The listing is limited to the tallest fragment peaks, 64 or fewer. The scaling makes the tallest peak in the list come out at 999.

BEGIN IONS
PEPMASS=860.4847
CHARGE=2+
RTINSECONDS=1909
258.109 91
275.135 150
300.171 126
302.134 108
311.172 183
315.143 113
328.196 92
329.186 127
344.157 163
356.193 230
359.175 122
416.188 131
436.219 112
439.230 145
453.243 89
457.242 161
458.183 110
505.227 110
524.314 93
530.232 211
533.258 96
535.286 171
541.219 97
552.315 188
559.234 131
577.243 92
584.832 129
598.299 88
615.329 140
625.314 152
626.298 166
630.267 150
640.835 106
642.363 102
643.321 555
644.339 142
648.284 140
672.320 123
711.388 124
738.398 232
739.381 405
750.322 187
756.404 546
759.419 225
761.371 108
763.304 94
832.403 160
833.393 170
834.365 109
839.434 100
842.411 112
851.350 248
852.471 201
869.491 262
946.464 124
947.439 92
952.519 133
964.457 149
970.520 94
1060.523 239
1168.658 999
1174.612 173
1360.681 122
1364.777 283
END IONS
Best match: LGANPVPLQLAIGAEEK (prob. 0.90)
Mods: none
Molecular formula: C77H130N20O24
Theoretical neutral mass: 1718.9567 Da
Error: -1.1 ppm
Bonds covered: 4 of 16
Precursor neutral mass: 1718.955 Da
Marked peaks:
  1168.658 y(11)
  1364.777 y(13)
  356.193 b(4)
  552.315 b(6)
  311.172 internal NPV
  535.286 b(6)-NH3
  584.832 y(11)++
  436.219 b(5)-NH3
  533.258 y(5)
  328.196 a(4)
  258.109 internal GAE
  453.243 b(5)

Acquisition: Protein digestion was performed with trypsin. Recorded with HCD fragmentation (instrument: Orbitrap Exploris 480).